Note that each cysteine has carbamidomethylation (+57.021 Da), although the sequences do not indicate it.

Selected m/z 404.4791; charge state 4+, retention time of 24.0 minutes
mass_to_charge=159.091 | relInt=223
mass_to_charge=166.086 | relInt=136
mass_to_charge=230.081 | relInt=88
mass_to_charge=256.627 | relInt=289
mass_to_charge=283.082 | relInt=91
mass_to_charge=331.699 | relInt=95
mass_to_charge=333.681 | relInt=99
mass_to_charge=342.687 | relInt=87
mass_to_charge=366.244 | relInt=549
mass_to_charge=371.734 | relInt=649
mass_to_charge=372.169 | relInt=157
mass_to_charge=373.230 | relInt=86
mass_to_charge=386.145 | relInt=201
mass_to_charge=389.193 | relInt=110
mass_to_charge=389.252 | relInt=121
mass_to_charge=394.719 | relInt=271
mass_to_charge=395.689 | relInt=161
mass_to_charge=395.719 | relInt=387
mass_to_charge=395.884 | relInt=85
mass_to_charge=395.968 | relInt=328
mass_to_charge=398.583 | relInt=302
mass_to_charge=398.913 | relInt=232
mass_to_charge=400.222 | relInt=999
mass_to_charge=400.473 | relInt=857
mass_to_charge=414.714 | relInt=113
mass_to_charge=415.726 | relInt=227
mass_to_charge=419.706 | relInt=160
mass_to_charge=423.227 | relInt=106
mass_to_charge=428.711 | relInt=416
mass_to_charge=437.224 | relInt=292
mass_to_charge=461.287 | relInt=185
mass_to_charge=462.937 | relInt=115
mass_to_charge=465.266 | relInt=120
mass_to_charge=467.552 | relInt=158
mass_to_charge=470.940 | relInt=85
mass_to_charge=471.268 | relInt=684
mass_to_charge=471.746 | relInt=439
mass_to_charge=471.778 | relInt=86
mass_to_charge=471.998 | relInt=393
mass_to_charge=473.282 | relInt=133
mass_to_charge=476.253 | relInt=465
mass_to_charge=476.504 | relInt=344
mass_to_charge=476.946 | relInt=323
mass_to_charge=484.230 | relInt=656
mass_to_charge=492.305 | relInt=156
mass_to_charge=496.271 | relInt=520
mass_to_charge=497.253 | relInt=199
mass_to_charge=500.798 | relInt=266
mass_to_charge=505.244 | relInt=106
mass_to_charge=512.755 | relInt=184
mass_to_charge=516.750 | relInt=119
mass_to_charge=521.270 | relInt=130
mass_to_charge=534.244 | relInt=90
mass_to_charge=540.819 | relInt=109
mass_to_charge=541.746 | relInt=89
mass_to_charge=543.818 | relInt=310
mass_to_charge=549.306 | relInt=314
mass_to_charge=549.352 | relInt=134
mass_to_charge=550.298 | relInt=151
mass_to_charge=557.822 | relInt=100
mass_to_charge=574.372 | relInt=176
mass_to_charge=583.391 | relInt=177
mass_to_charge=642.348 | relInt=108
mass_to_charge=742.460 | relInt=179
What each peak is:
m/z 159.091: immonium W
m/z 256.627: b4-NH3^2
m/z 371.734: y6^2
m/z 372.169: b7-NH3^2
m/z 400.222: p-NH3^4
m/z 400.473: p-NH3^4 13C
m/z 428.711: b8-NH3^2
m/z 437.224: b8^2
m/z 461.287: y3
m/z 470.940: b13^3
m/z 496.271: y13^3
m/z 512.755: b10-NH3^2
m/z 521.270: b10^2
m/z 543.818: y10^2
m/z 574.372: y4
m/z 742.460: y6
Assignment: KERDGSSIPAIKKW
Conf.: high
Modifications: none; Chemical formula: C72H119N21O21; Error: -1.0 ppm; Protein: Histone H1 (ch1, Q39576); Neutral mass: 1613.887 Da

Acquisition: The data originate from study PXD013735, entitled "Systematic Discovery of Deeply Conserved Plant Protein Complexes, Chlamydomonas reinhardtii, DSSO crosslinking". The biological material was derived from Chlamydomonas reinhardtii. The sample: run type: fraction series; strain: UTEX 90; material: whole-cell native extract; treatment: DSSO crosslinking (0.5 mM, 1 hour); extract: size exclusion chromatography fraction of native extract; fraction: SEC fraction 19. The proteins underwent chymotrypsin digestion. Spectra from Orbitrap Fusion Lumos, fragmentation method CID.